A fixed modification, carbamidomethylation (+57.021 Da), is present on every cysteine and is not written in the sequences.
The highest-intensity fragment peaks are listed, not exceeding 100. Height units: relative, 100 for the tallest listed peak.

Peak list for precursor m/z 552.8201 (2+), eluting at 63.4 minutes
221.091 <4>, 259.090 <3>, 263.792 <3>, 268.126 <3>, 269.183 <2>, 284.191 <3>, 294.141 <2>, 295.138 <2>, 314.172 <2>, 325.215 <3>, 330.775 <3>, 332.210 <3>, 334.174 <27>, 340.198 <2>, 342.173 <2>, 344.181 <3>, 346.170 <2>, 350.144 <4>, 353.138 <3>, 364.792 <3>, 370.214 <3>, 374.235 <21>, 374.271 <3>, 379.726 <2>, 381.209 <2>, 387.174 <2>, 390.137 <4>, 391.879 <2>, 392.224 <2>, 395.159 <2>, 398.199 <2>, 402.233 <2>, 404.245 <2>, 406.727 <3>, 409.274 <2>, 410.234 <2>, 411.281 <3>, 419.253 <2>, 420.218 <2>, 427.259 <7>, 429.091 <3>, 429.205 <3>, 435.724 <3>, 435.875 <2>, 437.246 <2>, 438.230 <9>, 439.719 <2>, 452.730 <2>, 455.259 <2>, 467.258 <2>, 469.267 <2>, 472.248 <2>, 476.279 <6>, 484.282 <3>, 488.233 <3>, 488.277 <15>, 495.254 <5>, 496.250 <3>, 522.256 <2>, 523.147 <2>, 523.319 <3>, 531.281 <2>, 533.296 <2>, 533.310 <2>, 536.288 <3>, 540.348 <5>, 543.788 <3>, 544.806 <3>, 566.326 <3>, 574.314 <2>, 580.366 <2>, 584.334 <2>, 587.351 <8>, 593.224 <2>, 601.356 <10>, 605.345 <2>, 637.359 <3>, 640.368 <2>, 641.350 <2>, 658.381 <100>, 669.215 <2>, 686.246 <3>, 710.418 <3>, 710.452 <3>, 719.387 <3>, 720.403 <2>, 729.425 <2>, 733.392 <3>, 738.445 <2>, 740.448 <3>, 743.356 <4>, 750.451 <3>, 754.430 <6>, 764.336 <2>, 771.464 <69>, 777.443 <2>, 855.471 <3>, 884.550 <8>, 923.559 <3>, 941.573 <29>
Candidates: {"YGLIGLNGIGK": "very strong"}
Modifications: none | Monoisotopic mass: 1103.6339 Da | Precursor mass error: -7.5 ppm | Bond coverage: 7 of 10
Matched peaks: b2 221.091, internal GLI 284.191, b3 334.174, internal GLNG 342.173, y4 374.235, y5 488.277, y6-17 584.334, y6 601.356, y7-17 641.350, y7 658.381, y8-17 754.430, y8 771.464, y9 884.550, y10 941.573

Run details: The sample originates from Bos taurus. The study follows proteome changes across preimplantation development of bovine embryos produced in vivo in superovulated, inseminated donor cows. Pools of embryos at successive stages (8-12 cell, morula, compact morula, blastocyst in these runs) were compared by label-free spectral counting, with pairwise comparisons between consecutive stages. The sample: strain: Holstein (donor dams); material: pooled embryos; setting: developed in vivo; time: blastocyst. The protease here was trypsin. Mass spectrometer used: timsTOF Pro.